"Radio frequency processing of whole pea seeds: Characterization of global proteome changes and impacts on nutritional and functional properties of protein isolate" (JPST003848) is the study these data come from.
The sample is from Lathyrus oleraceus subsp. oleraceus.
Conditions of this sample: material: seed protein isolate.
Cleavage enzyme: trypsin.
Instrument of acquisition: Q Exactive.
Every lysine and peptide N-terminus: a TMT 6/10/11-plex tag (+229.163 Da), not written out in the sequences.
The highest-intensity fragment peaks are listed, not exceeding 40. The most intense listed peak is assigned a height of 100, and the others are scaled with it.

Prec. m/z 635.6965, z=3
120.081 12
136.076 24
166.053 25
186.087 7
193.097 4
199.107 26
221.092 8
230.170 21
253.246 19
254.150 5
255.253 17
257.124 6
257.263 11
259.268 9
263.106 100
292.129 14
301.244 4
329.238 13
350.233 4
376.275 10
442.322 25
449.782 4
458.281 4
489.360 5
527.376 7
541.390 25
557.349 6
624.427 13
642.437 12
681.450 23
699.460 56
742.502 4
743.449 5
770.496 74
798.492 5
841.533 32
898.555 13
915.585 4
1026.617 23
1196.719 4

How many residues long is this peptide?
Length: 17 residues.

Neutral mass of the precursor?
Applying (m/z − 1.00728) × 3 yields 1904.068 Da.

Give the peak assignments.
y1	166.05
y2	263.11
b1	329.24
b2	442.32
b3	541.39
b4	642.44
b5	699.46
b6	770.50
b7	841.53
b8	898.56
b9	1026.62
b11	1196.72
y2-CH4SO	199.11
b4-H2O	624.43
b5-H2O	681.45
a1	301.24
a6	742.50
GQ internal	186.09
GY-CO internal	193.10
GY internal	221.09
AGQ internal	257.12
GYA internal	292.13
immonium Y	136.08
tag ion	230.17

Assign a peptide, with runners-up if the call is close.
VLVTGAAGQIGYALVPM[Oxidation]
Estimated confidence: strong

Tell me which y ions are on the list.
y1 and y2.

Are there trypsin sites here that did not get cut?
None present.

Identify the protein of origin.
Malate dehydrogenase (KIW84_063357, A0A9D4W9U4, Pisum sativum), residues 8 to 24 (shared; other genes: 1).

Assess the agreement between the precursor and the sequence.
Computed m/z 635.6954, giving +1.7 ppm error.